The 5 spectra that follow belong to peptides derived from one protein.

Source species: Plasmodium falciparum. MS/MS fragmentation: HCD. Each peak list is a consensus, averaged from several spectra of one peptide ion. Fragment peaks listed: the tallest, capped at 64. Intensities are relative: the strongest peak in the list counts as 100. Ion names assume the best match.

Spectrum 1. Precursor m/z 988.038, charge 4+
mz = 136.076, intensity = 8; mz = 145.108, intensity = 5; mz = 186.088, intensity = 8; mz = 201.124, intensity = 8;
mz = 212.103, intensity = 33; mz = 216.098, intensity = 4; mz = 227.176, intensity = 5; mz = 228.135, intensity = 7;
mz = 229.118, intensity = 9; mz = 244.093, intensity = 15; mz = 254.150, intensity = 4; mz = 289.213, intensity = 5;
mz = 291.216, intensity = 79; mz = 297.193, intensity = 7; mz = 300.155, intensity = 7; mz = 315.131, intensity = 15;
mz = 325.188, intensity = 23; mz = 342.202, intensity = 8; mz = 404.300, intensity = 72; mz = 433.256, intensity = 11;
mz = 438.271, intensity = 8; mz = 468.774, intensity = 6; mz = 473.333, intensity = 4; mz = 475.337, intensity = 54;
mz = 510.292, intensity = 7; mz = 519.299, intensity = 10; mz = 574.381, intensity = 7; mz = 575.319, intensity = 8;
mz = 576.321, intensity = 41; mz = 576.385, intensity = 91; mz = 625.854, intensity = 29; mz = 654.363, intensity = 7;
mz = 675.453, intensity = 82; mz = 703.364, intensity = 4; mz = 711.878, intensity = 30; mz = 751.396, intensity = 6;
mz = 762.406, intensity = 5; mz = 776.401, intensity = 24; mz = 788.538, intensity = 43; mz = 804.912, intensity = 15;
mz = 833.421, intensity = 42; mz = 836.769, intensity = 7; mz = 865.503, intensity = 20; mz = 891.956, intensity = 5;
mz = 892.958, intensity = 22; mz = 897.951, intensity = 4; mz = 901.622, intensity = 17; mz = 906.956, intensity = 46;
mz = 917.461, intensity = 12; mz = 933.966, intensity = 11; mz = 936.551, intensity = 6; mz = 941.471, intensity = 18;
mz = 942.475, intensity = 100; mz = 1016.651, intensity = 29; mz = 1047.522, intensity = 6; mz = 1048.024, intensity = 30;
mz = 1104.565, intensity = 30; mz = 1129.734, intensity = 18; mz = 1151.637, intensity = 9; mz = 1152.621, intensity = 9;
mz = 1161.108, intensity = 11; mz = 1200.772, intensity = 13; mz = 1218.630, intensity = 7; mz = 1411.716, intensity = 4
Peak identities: 291.216 = y1 +K[iTRAQ4plex] | 404.300 = y2 +I | 475.337 = y3 +A | 576.385 = y4 +T | 675.453 = y5 +V | 788.538 = y6 +L | 901.622 = y7 +L | 1016.651 = y8 +D | 1129.734 = y9 +L | 1200.772 = y10 +A | 865.503 = b5 | 433.256 = b5++ | 468.774 = b6++ +A | 519.299 = b7++ +T | 1151.637 = b8 +N | 576.321 = b8++ | 625.854 = b9++ +V | 654.363 = b10++ +G | 711.878 = b11++ +D | 776.401 = b12++ +E | 804.912 = b13++ +G | 833.421 = b14++ +G | 906.956 = b15++ +F | 942.475 = b16++ +A | 1048.024 = b18++ +PN | 1104.565 = b19++ +I | 1161.108 = b20++ +L | 510.292 = b7-H2O++ | 703.364 = b11-NH3++ | 897.951 = b15-H2O++ | 933.966 = b16-NH3++ | 186.088 = int(NA) | 201.124 = int(VT) | 212.103 = int(PN) | 216.098 = int(TN) | 227.176 = int(IL) | 228.135 = int(NI) | 229.118 = int(ID) | 244.093 = int(NE) | 300.155 = int(IDA) | 315.131 = int(ANE) | 325.188 = int(PNI) | 342.202 = int(LDL) | 438.271 = int(PNIL) | 136.076 = imm. Y | 145.108 = whole tag | 1152.621 = b8 13C
Match: [iTRAQ4plex]-K[iTRAQ4plex]YGIDATNVGDEGGFAPNILNANEALDLLVTAIK[iTRAQ4plex] (99%)

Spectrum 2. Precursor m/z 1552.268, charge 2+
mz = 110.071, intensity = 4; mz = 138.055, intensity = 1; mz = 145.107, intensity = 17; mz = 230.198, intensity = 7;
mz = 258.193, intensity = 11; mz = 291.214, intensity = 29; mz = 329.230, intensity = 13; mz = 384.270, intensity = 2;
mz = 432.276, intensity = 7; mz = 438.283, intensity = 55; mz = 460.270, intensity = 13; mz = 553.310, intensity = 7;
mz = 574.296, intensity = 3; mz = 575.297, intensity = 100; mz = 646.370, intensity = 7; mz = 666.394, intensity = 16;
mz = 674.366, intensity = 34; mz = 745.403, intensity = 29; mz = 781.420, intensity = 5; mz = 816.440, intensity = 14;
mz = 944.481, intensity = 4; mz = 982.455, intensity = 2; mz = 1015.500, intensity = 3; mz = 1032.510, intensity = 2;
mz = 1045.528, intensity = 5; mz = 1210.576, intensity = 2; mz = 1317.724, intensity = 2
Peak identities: 291.214 = y1 +K[iTRAQ4plex] | 438.283 = y2 +F | 553.310 = y3 +D | 666.394 = y4 +L | 781.420 = y5 +D | 944.481 = y6 +Y | 1045.528 = y7 +T | 1317.724 = y8 +K[iTRAQ4plex] | 258.193 = b1 +[iTRAQ4plex]-I | 329.230 = b2 +A | 460.270 = b3 +M | 575.297 = b4 +D | 674.366 = b5 +V | 745.403 = b6 +A | 816.440 = b7 +A | 1032.510 = b9 +SE | 1210.576 = b19-H2O++ | 230.198 = a1 | 432.276 = a3 | 646.370 = a5 | 145.107 = whole tag
Match: [iTRAQ4plex]-IAMDVAASEFYNSENK[iTRAQ4plex]TYDLDFK[iTRAQ4plex] (99%)

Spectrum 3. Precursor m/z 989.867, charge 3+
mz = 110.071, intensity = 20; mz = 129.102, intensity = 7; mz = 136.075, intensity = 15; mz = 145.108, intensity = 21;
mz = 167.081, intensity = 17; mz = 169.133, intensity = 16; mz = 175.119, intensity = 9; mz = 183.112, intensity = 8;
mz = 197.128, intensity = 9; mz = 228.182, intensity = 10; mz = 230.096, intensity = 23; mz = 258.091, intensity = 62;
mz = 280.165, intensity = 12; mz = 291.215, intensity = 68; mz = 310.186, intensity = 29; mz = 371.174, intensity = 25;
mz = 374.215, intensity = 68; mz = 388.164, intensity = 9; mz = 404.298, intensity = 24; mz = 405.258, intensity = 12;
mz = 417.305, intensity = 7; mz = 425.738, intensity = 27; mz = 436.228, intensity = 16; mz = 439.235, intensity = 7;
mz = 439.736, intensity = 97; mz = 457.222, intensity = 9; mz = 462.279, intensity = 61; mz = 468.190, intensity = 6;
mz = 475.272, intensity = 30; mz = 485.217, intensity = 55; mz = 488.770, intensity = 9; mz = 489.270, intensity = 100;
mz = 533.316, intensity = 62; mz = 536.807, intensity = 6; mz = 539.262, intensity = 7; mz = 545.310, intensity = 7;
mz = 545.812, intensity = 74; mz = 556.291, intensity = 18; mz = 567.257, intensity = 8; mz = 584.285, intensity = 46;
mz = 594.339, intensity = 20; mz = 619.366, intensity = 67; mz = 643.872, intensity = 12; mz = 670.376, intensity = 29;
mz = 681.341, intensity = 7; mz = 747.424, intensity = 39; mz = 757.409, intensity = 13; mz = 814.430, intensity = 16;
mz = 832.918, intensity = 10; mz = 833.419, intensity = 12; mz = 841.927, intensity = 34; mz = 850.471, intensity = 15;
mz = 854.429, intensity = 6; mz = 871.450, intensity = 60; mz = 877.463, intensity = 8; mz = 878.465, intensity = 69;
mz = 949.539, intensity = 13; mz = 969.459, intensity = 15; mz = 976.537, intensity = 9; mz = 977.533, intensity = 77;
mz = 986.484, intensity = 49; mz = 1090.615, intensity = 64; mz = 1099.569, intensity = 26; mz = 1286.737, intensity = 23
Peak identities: 291.215 = y1 +K[iTRAQ4plex] | 405.258 = y2 +N | 462.279 = y3 +G | 533.316 = y4 +A | 670.376 = y5 +H | 757.409 = y6 +S | 814.430 = y7 +G | 871.450 = y8 +G | 436.228 = y8++ | 417.305 = b1 +[iTRAQ4plex]-K[iTRAQ4plex] | 619.366 = b3 +SD | 310.186 = b3++ | 747.424 = b4 +Q | 374.215 = b4++ | 878.465 = b5 +M | 439.736 = b5++ | 977.533 = b6 +V | 489.270 = b6++ | 1090.615 = b7 +L | 545.812 = b7++ | 594.339 = b8++ +P | 1286.737 = b9 +V | 643.872 = b9++ | 854.429 = y8-NH3 | 832.918 = y15-NH3++ | 536.807 = b7-H2O++ | 877.463 = b13-NH3++ | 850.471 = a5 | 949.539 = a6 | 169.133 = int(PV-CO) | 197.128 = int(PV) | 230.096 = int(PC[Carbamidomethyl]-CO) | 258.091 = int(PC[Carbamidomethyl]) | 371.174 = int(PC[Carbamidomethyl]L) | 388.164 = int(C[Carbamidomethyl]LN) | 485.217 = int(PC[Carbamidomethyl]LN) | 584.285 = int(PC[Carbamidomethyl]LNV) | 681.341 = int(PVPC[Carbamidomethyl]LN) | 110.071 = imm. H | 145.108 = whole tag | 833.419 = y15-NH3++ 13C
Match: [iTRAQ4plex]-K[iTRAQ4plex]SDQMVLPVPC[Carbamidomethyl]LNVINGGSHAGNK[iTRAQ4plex] (99%)

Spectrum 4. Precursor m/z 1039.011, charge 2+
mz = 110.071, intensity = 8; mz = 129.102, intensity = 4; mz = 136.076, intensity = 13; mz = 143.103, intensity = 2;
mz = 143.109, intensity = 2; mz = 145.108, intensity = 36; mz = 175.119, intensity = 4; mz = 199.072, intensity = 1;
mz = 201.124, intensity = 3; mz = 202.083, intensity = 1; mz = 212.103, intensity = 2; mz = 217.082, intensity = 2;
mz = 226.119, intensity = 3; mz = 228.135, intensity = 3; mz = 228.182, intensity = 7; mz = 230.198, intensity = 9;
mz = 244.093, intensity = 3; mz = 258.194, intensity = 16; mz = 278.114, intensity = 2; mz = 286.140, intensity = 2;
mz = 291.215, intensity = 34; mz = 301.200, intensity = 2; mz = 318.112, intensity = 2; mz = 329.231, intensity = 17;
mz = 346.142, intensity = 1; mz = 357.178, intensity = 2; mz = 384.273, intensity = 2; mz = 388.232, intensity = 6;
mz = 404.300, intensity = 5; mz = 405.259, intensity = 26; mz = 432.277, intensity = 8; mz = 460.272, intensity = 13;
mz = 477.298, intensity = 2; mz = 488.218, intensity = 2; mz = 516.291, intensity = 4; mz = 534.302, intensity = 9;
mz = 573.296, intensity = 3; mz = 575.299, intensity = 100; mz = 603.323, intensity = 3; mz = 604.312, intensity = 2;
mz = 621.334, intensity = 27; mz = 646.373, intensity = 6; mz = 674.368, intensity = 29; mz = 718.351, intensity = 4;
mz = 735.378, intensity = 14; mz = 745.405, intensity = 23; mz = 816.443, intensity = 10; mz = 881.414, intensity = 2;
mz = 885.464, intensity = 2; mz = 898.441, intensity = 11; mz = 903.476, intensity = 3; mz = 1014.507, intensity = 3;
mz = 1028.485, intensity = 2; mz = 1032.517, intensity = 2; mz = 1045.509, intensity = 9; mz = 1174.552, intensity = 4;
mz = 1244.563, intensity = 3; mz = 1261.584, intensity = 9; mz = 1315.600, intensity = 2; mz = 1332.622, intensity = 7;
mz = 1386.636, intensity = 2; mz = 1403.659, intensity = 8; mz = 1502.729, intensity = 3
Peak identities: 291.215 = y1 +K[iTRAQ4plex] | 405.259 = y2 +N | 534.302 = y3 +E | 621.334 = y4 +S | 735.378 = y5 +N | 898.441 = y6 +Y | 1045.509 = y7 +F | 1174.552 = y8 +E | 1261.584 = y9 +S | 1332.622 = y10 +A | 1403.659 = y11 +A | 1502.729 = y12 +V | 258.194 = b1 +[iTRAQ4plex]-I | 329.231 = b2 +A | 460.272 = b3 +M | 575.299 = b4 +D | 674.368 = b5 +V | 745.405 = b6 +A | 816.443 = b7 +A | 903.476 = b8 +S | 1032.517 = b9 +E | 388.232 = y2-NH3 | 516.291 = y3-H2O | 603.323 = y4-H2O | 604.312 = y4-NH3 | 718.351 = y5-NH3 | 881.414 = y6-NH3 | 1028.485 = y7-NH3 | 1244.563 = y9-NH3 | 1315.600 = y10-NH3 | 1386.636 = y11-NH3 | 885.464 = b8-H2O | 1014.507 = b9-H2O | 230.198 = a1 | 432.277 = a3 | 646.373 = a5 | 199.072 = int(SE-H2O) | 202.083 = int(NS) | 217.082 = int(SE) | 244.093 = int(EN) | 278.114 = int(YN) | 286.140 = int(DVA) | 318.112 = int(AMD) | 346.142 = int(MDV) | 357.178 = int(DVAA) | 136.076 = imm. Y | 145.108 = whole tag
Match: [iTRAQ4plex]-IAMDVAASEFYNSENK[iTRAQ4plex] (99%)

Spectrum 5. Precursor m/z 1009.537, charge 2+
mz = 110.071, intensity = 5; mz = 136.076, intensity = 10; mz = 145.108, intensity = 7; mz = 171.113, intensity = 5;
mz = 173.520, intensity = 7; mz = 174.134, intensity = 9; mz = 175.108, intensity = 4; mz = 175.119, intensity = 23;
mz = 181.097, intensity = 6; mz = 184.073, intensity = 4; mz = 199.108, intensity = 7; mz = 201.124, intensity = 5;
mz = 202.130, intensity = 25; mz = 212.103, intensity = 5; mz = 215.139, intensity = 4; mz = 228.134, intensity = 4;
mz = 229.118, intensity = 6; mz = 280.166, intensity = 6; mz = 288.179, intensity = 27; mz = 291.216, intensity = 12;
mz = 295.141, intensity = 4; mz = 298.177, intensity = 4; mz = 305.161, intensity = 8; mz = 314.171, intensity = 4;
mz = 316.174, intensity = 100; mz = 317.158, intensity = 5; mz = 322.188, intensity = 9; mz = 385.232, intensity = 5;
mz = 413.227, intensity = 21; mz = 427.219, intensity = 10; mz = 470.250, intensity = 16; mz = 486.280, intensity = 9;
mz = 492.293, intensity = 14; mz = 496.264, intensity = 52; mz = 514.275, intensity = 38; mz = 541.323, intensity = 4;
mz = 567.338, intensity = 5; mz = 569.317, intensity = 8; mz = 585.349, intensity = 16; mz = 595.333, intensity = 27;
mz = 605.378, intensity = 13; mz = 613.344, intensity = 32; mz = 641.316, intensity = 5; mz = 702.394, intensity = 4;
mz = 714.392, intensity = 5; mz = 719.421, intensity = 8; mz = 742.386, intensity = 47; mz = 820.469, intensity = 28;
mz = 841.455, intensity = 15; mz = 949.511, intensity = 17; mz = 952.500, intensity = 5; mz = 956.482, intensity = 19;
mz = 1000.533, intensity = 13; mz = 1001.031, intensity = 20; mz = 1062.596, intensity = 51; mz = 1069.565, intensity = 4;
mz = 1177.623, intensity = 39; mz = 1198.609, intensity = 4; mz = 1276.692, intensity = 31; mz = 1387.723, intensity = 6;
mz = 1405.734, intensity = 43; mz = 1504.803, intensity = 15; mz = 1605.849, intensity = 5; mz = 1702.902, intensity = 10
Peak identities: 175.119 = y1 +R | 322.188 = y2 +F | 492.293 = y4 +GI | 605.378 = y5 +L | 719.421 = y6 +N | 820.469 = y7 +T | 949.511 = y8 +E | 1062.596 = y9 +L | 1177.623 = y10 +D | 1276.692 = y11 +V | 1405.734 = y12 +E | 1504.803 = y13 +V | 1605.849 = y14 +T | 1702.902 = y15 +P | 202.130 = b1 +[iTRAQ4plex]-G | 316.174 = b2 +N | 413.227 = b3 +P | 514.275 = b4 +T | 613.344 = b5 +V | 742.386 = b6 +E | 841.455 = b7 +V | 956.482 = b8 +D | 1069.565 = b9 +L | 1198.609 = b10 +E | 305.161 = y2-NH3 | 702.394 = y6-NH3 | 1387.723 = y12-H2O | 496.264 = b4-H2O | 595.333 = b5-H2O | 174.134 = a1 | 288.179 = a2 | 385.232 = a3 | 486.280 = a4 | 585.349 = a5 | 714.392 = a6 | 1000.533 = prec-H2O++ | 1001.031 = prec-NH3++ | 171.113 = int(LG) | 181.097 = int(PT-H2O) | 199.108 = int(PT) | 201.124 = int(TV) | 212.103 = int(NP) | 228.134 = int(NL) | 229.118 = int(VE) | 280.166 = int(PTV-H2O) | 298.177 = int(PTV) | 427.219 = int(PTVE) | 641.316 = int(PTVEVD) | 145.108 = whole tag
Match: [iTRAQ4plex]-GNPTVEVDLETNLGIFR (99%)

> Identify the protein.
Enolase (ENO, Q8IJN7).

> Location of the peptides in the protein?
GNPTVEVDLETNLGIFR (18-34), KSDQMVLPVPCLNVINGGSHAGNK (147-170), KYGIDATNVGDEGGFAPNILNANEALDLLVTAIK (207-240), IAMDVAASEFYNSENK (250-265), IAMDVAASEFYNSENKTYDLDFK (250-272).

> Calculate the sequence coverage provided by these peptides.
22% of the protein: 98 of 446 residues.